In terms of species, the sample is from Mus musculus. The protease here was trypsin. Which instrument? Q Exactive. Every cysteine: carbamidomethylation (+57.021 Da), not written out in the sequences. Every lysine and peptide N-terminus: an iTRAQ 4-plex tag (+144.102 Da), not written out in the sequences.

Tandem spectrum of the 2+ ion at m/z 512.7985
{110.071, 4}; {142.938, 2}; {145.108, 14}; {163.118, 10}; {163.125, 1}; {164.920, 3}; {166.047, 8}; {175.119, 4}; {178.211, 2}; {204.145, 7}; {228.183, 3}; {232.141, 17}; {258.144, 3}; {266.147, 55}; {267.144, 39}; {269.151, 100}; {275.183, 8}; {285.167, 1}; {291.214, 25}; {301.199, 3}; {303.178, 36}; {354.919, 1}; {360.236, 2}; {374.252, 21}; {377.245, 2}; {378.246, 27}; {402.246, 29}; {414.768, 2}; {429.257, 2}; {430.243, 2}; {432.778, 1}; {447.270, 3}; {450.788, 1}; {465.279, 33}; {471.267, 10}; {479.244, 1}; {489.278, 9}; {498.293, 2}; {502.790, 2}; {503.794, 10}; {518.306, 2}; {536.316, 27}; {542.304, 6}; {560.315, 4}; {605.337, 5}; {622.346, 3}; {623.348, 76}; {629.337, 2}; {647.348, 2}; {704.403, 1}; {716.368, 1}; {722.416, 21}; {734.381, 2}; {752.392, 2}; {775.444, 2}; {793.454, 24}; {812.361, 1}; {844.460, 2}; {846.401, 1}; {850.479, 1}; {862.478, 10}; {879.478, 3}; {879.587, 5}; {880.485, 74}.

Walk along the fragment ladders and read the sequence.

The neutral mass calculated from the precursor m/z 512.7985 and charge 2+ is 1023.582 Da.

y ladder, read from the C-terminal end, beginning with water plus a proton (19.018):
y1 291.214: +272.196 = K(+144.10)
y2 378.246: +87.032 = S
y3 465.279: +87.033 = S
y4 536.316: +71.037 = A
y5 623.348: +87.032 = S
y6 722.416: +99.068 = V
y7 793.454: +71.038 = A
Last y -> MH+ (whole peptide): 231.14 = S with the terminal +144.10

Series: b; read from: N-terminus; start: a proton (1.007):
b1 232.141: +231.134 = S with the terminal +144.10
b2 303.178: +71.037 = A
b3 402.246: +99.068 = V
b4 489.278: +87.032 = S
b5 560.315: +71.037 = A
b6 647.348: +87.033 = S
b7 734.381: +87.033 = S
Whole peptide (MH+, less water) minus the last b ion: 272.20 = K(+144.10)

Match: SAVSASSK, calculated mass 1023.580 Da.

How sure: almost certain
Peak annotations: 623.35 (y(5)), 303.18 (b(2)), 465.28 (y(3)), 402.25 (b(3)), 536.32 (y(4)), 378.25 (y(2)), 291.21 (y(1)), 793.45 (y(7)), 722.42 (y(6)), 374.25 (a(3)), 232.14 (b(1)), 145.11 (whole tag), 471.27 (b(4)-18), 503.79 (parent-18^2+), 489.28 (b(4)), 275.18 (a(2)), 204.15 (a(1)), 542.30 (b(5)-18), 605.34 (y(5)-18), 560.32 (b(5)), 447.27 (y(3)-18), 258.14 (internal-AVS), 734.38 (b(7)), 647.35 (b(6)), 629.34 (b(6)-18), 360.24 (y(2)-18), 518.31 (y(4)-18), 775.44 (y(7)-18), 716.37 (b(7)-18), 704.40 (y(6)-18), 285.17 (b(2)-18)